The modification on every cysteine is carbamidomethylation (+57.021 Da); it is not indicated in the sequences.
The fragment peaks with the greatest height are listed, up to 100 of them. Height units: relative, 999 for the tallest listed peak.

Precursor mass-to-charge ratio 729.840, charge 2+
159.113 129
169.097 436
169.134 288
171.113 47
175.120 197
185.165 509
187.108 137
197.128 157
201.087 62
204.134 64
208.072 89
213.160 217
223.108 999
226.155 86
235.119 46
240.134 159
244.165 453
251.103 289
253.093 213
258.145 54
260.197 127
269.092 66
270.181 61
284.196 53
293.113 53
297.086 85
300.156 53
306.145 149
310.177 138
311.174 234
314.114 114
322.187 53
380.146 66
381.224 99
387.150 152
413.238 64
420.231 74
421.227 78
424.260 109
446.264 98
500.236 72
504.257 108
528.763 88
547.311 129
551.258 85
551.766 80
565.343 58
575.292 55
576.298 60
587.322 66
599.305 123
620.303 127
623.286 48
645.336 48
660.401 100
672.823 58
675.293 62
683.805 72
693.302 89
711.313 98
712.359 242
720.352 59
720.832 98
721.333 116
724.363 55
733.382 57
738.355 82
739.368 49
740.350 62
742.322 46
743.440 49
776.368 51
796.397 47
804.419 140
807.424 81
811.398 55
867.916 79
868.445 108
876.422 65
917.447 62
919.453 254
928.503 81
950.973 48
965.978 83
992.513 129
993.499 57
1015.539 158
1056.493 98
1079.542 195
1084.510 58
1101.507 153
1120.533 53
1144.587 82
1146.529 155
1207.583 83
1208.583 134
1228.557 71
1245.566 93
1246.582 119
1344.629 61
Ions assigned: 260.197 -> y2, 446.264 -> y4, 547.311 -> y5, 660.401 -> y6, 807.424 -> y7, 992.513 -> y9, 1079.542 -> y10, 1208.583 -> y11, 251.103 -> b2, 380.146 -> b3, 322.187 -> y6-17^2+, 1015.539 -> y10-64, 1144.587 -> y11-64, 223.108 -> a2, 720.832 -> parent-18^2+, 721.333 -> parent-17^2+, 300.156 -> int. GEL
Proposed sequence: SYESGQM[Oxidation]LTGELK (0.99)
Modified residues: oxidation on M7; Elemental formula: C61H99N15O24S; Calculated mass: 1457.6708 Da; Matched intensity: 24%; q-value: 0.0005; Protein match: Tryptophan--tRNA ligase, cytoplasmic (A0A8R1WEP8); Protein positions: 351-363; Taxon: Bombyx mori; Observed mass: 1457.665 Da; Order taken from the database: S1-Y2, G5-Q6, G10-E11, L12-K13

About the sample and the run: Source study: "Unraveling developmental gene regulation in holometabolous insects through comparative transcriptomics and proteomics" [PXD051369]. Species: Bombyx mori. Experimental condition: material: whole animal; time: egg, freshly laid (white); stage: egg. Digestion: trypsin. Instrument = Orbitrap Exploris 480; fragmentation = HCD.